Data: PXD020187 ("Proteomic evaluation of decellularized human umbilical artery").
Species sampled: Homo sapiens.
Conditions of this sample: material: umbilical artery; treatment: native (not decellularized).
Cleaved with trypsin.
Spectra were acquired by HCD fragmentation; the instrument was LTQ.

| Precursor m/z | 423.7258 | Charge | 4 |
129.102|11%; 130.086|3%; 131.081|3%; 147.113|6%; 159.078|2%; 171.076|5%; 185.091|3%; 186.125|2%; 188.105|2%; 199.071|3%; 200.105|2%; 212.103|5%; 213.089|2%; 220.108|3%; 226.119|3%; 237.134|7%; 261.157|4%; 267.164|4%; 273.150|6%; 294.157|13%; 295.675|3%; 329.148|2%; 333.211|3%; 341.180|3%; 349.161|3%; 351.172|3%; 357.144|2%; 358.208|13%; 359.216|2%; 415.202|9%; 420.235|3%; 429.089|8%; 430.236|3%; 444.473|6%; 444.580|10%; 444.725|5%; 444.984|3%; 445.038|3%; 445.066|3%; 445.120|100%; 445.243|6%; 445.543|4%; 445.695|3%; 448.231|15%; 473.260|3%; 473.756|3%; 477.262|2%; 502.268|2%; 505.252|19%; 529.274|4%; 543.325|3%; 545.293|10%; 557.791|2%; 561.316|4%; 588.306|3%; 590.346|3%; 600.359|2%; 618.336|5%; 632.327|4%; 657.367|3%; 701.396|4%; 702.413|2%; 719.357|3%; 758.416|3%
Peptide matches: {"VHGPGIQSGTTNK[+57.0215]PNK": "fairly high, 85%"}
Modified residues: carbamidomethylation on K13
Theoretical neutral mass: 1690.8751 Da
Error: -0.6 ppm
Intensity explained: 27%
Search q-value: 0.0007
From protein: Filamin-A (FLNA, P21333)
Protein positions: 1360-1375
Neutral mass: 1690.874 Da
Order not fixed by the main ion series: V1-H2, P4-G5, S8-G9
Fragment annotation:
129.10  y1-18
130.09  y1-17
131.08  y2^2
147.11  y1
212.10  internal-GPG
237.13  b2
261.16  y2
294.16  b3
341.18  y3-17
349.16  internal-HGPG
358.21  y3
420.24  a5
430.24  y7^2
448.23  b5
502.27  y9^2
543.33  y4
561.32  b6
657.37  y5
758.42  y6